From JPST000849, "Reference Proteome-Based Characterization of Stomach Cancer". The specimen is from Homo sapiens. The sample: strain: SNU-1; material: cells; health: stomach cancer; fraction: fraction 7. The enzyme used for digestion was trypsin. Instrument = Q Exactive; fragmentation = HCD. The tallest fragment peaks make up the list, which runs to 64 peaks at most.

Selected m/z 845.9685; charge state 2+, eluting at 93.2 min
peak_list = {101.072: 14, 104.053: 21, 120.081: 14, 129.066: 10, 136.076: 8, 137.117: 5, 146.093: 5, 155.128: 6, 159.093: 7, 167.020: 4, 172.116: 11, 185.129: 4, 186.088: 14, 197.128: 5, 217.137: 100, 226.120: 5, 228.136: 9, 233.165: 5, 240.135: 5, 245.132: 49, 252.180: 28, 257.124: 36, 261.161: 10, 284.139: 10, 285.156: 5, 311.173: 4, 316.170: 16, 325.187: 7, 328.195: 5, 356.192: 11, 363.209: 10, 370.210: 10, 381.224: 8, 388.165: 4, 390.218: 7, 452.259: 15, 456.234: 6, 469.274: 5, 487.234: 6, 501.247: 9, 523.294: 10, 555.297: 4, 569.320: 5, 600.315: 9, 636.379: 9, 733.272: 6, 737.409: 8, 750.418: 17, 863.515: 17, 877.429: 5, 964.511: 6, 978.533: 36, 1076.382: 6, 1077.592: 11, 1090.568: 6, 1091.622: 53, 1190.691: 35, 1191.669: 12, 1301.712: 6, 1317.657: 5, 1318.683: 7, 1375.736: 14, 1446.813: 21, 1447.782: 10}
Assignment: MIAGQVLDINLAAEPK[Label:13C(6)15N(2)] [very high]
Mods: a heavy SILAC label on K16
Intensity explained: 71%
Bond coverage: 13 of 15
Source protein: Heterogeneous nuclear ribonucleoproteins C1/C2 (HNRNPC, P07910)
Residues: 74-89
Residues the ladder does not order: M1-I2, G4-Q5
Ion assignments:
101.072  imm Q
104.053  imm M
129.066  internal-AG
137.117  y_1-H2O
155.128  y_1
185.129  internal-IA
186.088  internal-GQ
217.137  a_2
228.136  internal-QV
245.132  b_2
252.180  y_2
257.124  internal-AGQ
285.156  internal-GQV
316.170  b_3
356.192  internal-AGQV
363.209  y_3-H2O
370.210  internal-IAGQ
381.224  y_3
452.259  y_4
501.247  b_5
523.294  y_5
600.315  b_6
636.379  y_6
750.418  y_7
863.515  y_8
978.533  y_9
1091.622  y_10
1190.691  y_11
1301.712  y_12-NH3
1446.813  y_14